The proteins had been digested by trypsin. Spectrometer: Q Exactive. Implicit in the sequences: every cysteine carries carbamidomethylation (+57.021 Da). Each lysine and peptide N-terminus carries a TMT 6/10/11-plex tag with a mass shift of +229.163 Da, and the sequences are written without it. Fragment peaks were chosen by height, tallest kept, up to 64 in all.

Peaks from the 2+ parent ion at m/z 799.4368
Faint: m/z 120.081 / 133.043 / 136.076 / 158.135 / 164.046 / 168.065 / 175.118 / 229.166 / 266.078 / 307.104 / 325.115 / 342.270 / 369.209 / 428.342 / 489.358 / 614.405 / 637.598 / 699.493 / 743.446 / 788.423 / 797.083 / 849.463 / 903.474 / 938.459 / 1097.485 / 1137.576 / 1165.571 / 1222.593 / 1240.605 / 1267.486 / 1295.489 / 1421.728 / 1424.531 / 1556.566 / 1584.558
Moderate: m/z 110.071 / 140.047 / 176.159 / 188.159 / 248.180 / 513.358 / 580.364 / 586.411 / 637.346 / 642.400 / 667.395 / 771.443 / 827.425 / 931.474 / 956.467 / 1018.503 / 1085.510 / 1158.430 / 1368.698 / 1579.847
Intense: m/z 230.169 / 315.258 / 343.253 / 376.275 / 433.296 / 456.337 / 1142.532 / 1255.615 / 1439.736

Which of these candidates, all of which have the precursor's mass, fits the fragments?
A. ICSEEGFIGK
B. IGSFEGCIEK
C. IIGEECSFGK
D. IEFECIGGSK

C, that is, IIGEECSFGK. Matching b and y ions: 6 for A, 4 for B, 18 for C and 4 for D.

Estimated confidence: near certain, 99%
Annotated peaks: 120.081 immonium F, 133.043 immonium C(cam), 230.169 tag ion, 315.258 a1, 343.253 b1, 376.275 y1, 428.342 a2, 433.296 y2, 456.337 b2, 513.358 b3, 580.364 y3, 614.405 a4, 642.400 b4, 667.395 y4, 743.446 a5, 771.443 b5, 827.425 y5, 903.474 a6, 931.474 b6, 938.459 y6-H2O, 956.467 y6, 1018.503 b7, 1085.510 y7, 1137.576 a8, 1142.532 y8, 1165.571 b8, 1222.593 b9, 1255.615 y9